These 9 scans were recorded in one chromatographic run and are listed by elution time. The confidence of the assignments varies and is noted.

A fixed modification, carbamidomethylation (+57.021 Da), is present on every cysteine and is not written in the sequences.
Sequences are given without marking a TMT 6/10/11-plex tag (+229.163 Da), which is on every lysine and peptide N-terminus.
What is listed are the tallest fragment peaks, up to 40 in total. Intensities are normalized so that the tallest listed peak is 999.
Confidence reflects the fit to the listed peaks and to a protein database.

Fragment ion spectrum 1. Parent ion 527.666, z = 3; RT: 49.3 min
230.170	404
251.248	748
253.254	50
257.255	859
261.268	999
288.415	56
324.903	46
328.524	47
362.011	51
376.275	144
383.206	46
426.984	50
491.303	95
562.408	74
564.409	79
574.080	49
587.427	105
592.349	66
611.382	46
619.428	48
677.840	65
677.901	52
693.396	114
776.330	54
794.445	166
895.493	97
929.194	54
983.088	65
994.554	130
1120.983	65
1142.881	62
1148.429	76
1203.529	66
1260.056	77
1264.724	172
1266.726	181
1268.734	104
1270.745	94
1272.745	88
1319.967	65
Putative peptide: KVTTTTDK (prob. 99%)
Elemental formula: C61[13C]12H128N13[15N]3O21; Bonds covered: 7 of 7; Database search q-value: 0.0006; From protein: Isoleucine--tRNA ligase, cytoplasmic (MGAL_10B019699, A0A8B6DZ60); Location: 877-884; Organism: Mytilus galloprovincialis; Order taken from the database: none
Matched peaks:
  230.170 whole tag
  376.275 y1+
  491.303 y2+
  587.427 b1+
  592.349 y3+
  693.396 y4+
  794.445 y5+
  895.493 y6+
  994.554 y7+

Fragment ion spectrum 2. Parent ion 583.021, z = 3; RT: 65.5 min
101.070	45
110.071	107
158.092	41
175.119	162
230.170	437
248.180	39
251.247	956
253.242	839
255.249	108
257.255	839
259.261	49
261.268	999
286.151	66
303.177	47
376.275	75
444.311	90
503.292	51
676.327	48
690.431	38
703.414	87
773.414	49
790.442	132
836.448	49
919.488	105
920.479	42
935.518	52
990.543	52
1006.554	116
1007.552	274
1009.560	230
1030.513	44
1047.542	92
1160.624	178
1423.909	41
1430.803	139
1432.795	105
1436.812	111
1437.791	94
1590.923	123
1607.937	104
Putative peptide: KLQESTVTVQR (prob. 90%)
Elemental formula: C70[13C]8H137N19[15N]2O23; Bonds covered: 8 of 10; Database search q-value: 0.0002; From protein: non-specific serine/threonine protein kinase (MGAL_10B050587, A0A8B6BV93); Location: 891-901; Organism: Mytilus galloprovincialis; Order taken from the database: T6-V7, T8-V9
Matched peaks:
  101.070 immonium Q
  158.092 y1-NH3+
  175.119 y1+
  230.170 whole tag
  286.151 y2-NH3+
  303.177 y2+
  503.292 y4+
  703.414 y6+
  773.414 y7-NH3+
  790.442 y7+
  919.488 y8+
  1030.513 y9-NH3+
  1047.542 y9+
  1160.624 y10+

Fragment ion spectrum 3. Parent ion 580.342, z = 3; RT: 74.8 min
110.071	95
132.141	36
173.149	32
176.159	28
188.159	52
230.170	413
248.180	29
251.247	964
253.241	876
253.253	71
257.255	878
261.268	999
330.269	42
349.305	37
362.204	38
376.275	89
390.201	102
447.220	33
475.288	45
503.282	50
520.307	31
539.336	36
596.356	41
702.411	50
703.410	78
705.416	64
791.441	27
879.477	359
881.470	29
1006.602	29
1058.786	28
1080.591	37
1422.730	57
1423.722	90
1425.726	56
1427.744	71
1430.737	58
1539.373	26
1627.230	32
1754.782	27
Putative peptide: CIKPNEYK (prob. 90%)
Elemental formula: C70[13C]12H134N15[15N]3O20S; Bonds covered: 5 of 7; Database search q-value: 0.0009; From protein: Myosin VII (MGAL_10B076755, A0A8B6H951); Location: 640-647; Organism: Mytilus galloprovincialis; Order taken from the database: P4-E6
Matched peaks:
  230.170 whole tag
  362.204 a1+
  376.275 y1+
  390.201 b1+
  475.288 a2+
  503.282 b2+
  539.336 y2+
  879.477 y5+

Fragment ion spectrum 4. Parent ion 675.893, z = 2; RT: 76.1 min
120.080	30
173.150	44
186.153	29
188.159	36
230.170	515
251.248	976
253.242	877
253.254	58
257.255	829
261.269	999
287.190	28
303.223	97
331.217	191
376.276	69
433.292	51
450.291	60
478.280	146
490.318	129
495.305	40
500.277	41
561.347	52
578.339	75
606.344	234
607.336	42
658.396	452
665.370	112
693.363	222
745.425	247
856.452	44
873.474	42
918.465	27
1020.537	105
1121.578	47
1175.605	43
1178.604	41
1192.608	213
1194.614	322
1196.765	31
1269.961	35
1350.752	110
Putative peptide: TFQSPAGGK (prob. 99%)
Elemental formula: C55[13C]8H101N13[15N]2O17; Bonds covered: 8 of 8; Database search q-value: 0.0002; From protein: Nucleolin (MGAL_10B047439, A0A8B6EPX2); Location: 403-411; Organism: Mytilus galloprovincialis; Order taken from the database: none
Matched peaks:
  120.080 immonium F
  303.223 a1+
  331.217 b1+
  376.276 y1+
  433.292 y2+
  450.291 a2+
  478.280 b2+
  490.318 y3+
  561.347 y4+
  578.339 a3+
  606.344 b3+
  658.396 y5+
  665.370 a4+
  693.363 b4+
  745.425 y6+
  856.452 y7-NH3+
  873.474 y7+
  918.465 b7+
  1020.537 y8+
  1350.752 precursor+

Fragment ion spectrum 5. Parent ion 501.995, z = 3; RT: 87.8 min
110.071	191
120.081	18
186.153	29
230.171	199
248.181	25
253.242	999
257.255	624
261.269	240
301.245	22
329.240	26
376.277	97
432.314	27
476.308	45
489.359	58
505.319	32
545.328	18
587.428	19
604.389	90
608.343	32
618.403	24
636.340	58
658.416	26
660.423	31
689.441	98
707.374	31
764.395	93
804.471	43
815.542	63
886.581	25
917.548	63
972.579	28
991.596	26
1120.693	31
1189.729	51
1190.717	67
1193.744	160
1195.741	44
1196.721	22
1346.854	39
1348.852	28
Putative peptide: KIDALEK (prob. 60%); else KDIAELK (prob. 30%)
The evidence is split between these peptides.
Matched peaks, taking the likeliest candidate:
  230.171 whole tag
  376.277 y1+
  505.319 y2+
  587.428 b1+
  618.403 y3+
  689.441 y4+
  804.471 y5+
  815.542 b3+
  886.581 b4+
  917.548 y6+
Probable co-eluting peptide: VFCAGHDLK (3+), giving b2+ 476.308, y2+ 489.359, y3+ 604.389, b3+ 636.340, b4+ 707.374, b5+ 764.395

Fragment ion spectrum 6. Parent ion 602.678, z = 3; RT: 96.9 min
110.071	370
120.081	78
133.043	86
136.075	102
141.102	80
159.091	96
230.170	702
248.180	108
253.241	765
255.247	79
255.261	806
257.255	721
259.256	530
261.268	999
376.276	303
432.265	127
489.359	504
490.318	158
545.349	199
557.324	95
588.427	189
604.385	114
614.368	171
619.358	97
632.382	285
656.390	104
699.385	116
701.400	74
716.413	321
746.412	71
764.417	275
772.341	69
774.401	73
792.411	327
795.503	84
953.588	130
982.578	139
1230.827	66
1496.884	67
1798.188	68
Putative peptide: TTLSCPSNQVIK (prob. 99%)
Elemental formula: C72[13C]8H138N18[15N]2O24S; Bonds covered: 7 of 11; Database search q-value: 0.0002; Order taken from the database: T1-T2, P6-Q9
Matched peaks:
  133.043 immonium C(cam)
  230.170 whole tag
  376.276 y1+
  432.265 b2+
  489.359 y2+
  545.349 b3+
  588.427 y3+
  604.385 a4+
  614.368 b4-H2O+
  632.382 b4+
  764.417 a5+
  774.401 b5-H2O+
  792.411 b5+

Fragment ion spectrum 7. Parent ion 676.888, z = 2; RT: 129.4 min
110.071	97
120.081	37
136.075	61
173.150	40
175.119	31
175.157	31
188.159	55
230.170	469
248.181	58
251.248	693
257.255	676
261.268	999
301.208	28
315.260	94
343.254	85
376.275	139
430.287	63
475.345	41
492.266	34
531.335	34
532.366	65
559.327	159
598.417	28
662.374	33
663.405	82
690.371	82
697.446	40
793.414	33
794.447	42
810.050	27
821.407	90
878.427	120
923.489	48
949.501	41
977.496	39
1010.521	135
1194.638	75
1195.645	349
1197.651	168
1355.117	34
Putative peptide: LSEMMGVK (prob. 99%)
Elemental formula: C53[13C]8H107N11[15N]2O16S2; Bonds covered: 7 of 7; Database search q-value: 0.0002; From protein: Mitochondria-eating protein (MGAL_10B058981, A0A8B6HT72); Location: 190-197; Organism: Mytilus galloprovincialis; Order taken from the database: none
Matched peaks:
  230.170 whole tag
  315.260 a1+
  343.254 b1+
  376.275 y1+
  430.287 b2+
  475.345 y2+
  531.335 a3+
  532.366 y3+
  559.327 b3+
  662.374 a4+
  663.405 y4+
  690.371 b4+
  793.414 a5+
  794.447 y5+
  821.407 b5+
  878.427 b6+
  923.489 y6+
  949.501 a7+
  977.496 b7+
  1010.521 y7+

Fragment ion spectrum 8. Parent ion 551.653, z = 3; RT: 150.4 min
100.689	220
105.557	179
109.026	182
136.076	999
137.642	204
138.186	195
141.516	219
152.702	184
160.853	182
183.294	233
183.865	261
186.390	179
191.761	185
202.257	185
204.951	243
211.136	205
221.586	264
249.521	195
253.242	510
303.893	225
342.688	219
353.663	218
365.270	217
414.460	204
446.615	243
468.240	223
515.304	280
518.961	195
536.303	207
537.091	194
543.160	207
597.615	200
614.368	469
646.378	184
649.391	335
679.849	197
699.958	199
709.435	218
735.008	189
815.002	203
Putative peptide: AVDVYQVLCK (prob. 90%)
Elemental formula: C69[13C]8H127N15[15N]2O20S; Bonds covered: 4 of 9; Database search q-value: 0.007; From protein: glycerophosphocholine cholinephosphodiesterase (MGAL_10B033497, A0A8B6FLB8); Location: 289-298; Organism: Mytilus galloprovincialis; Order taken from the database: A1-D3, Y5-V7, C9-K10
Matched peaks:
  136.076 immonium Y
  515.304 b3+
  536.303 y2+
  614.368 b4+
  649.391 y3+

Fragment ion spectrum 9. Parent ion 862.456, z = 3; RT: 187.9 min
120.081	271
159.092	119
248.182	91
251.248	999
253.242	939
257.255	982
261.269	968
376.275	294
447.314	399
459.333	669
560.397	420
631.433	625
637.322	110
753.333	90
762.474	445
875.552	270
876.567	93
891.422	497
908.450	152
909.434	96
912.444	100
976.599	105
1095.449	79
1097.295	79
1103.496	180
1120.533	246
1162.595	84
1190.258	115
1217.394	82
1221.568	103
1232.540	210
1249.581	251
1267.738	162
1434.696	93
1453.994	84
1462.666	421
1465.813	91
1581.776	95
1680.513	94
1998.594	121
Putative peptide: FMERDPDEVNFTLMALAK (prob. 99%)
Elemental formula: C110[13C]8H187N25[15N]2O33S2; Bonds covered: 12 of 17; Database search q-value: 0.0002; From protein: ubiquitinyl hydrolase 1 (MGAL_10B076172, A0A8B6BPP0); Location: 114-131; Organism: Mytilus galloprovincialis; Order taken from the database: F1-E3, R4-D5, P6-D7, V9-N10
Matched peaks:
  120.081 immonium F
  376.275 y1+
  447.314 y2+
  560.397 y3+
  631.433 y4+
  637.322 b3+
  762.474 y5+
  875.552 y6+
  891.422 b5-NH3+
  908.450 b5+
  912.444 b13++
  976.599 y7+
  1103.496 b7-NH3+
  1120.533 b7+
  1221.568 a8+
  1232.540 b8-NH3+
  1249.581 b8+
  1434.696 a10+
  1462.666 b10+
  1465.813 y11+

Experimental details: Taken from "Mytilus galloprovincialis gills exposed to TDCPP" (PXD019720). Origin (species): Mytilus galloprovincialis. The sample: run type: fraction series; material: gills; mixed conditions: control, solvent control (acetone) and TDCPP 10 µg/L at 7 and 28 days; extract: high pH reversed-phase peptide fraction; fraction: fraction 6. Peptides were generated by digestion with trypsin. Acquisition was done on LTQ Orbitrap Elite.